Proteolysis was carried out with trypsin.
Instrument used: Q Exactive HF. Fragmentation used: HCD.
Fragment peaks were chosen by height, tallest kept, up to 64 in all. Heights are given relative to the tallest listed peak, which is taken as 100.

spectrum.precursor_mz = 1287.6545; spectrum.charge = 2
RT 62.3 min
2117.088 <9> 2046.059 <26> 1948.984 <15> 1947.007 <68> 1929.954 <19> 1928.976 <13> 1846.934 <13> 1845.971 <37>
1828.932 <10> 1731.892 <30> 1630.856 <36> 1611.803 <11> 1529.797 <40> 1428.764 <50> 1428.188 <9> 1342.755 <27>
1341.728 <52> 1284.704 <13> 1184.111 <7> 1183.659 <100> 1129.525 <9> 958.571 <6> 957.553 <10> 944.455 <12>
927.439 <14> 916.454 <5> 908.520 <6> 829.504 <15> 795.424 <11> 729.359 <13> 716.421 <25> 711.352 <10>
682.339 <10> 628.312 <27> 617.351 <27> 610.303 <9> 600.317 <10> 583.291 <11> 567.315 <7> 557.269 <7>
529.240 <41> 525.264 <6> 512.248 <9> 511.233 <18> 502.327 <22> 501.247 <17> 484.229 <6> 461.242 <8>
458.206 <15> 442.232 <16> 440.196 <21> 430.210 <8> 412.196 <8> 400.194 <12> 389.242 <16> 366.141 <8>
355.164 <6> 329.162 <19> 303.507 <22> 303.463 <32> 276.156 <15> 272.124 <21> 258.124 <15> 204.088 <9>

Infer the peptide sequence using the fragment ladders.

The precursor ion at m/z 1287.6545 carries charge 2+, so its neutral mass is 2573.294 Da.

We read the y series from the C-terminus, starting from water plus a proton (19.018):
y2 276.156: +257.138 = a mass that would fit E + K, or R + T
y3 389.242: +113.086 = L/I
y4 502.327: +113.085 = L/I
y5 617.351: +115.024 = D
y6 716.421: +99.070 = V
y7 829.504: +113.083 = L/I
y8 957.553: +128.049 = Q
y10 1183.659: +226.106 = a mass that would fit E + P
y11 1284.704: +101.045 = T
y12 1341.728: +57.024 = G
y13 1428.764: +87.036 = S
y14 1529.797: +101.033 = T
y15 1630.856: +101.059 = T
y16 1731.892: +101.036 = T
y? 2046.059: +314.167 = a mass that would fit K + W
y? 2117.088: +71.029 = A
Subtracting the last y ion from MH+: 457.21 = residues not identified by this step

b-ion series, N-terminus onward, starting at 1.007 (a proton):
b? 272.124: +271.117 = a mass that would fit D + R
b? 458.206: +186.082 = W
b? 529.240: +71.034 = A
b? 628.312: +99.072 = V
b? 729.359: +101.047 = T
b? 944.455: +215.096 = a mass that would fit N + T, or Q + S

From b 729.359, y 1731.892 and the neutral mass: 114.06 = N

Partial sequence: {271.117}WAVTNTTTSGT{226.106}QLVDLL{257.138}. Read L as L or I.

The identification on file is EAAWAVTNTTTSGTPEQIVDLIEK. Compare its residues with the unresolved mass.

- EAA: calculated 271.117, observed 271.117
- PE: calculated 226.095, observed 226.106
- EK: calculated 257.138, observed 257.138
The whole peptide comes to 2573.286 Da, against 2573.294 measured.

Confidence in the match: 99%
Peaks accounted for: 258.124 int AW, 272.124 b3, 276.156 y2, 329.162 int AAW, 355.164 int PEQ, 389.242 y3, 430.210 a4, 440.196 b4-H2O, 458.206 b4, 501.247 a5, 502.327 y4, 511.233 b5-H2O, 529.240 b5, 567.315 int PEQIV, 600.317 y5-NH3, 610.303 b6-H2O, 617.351 y5, 628.312 b6, 682.339 int PEQIVD, 711.352 b7-H2O, 716.421 y6, 729.359 b7, 829.504 y7, 916.454 a9, 927.439 b9-NH3, 944.455 b9, 957.553 y8, 1129.525 b11-NH3, 1183.659 y10, 1284.704 y11, 1341.728 y12, 1428.764 y13, 1529.797 y14, 1630.856 y15, 1731.892 y16, 1828.932 y17-NH3, 1845.971 y17, 1928.976 y18-H2O, 1929.954 y18-NH3, 1947.007 y18, 2046.059 y19, 2117.088 y20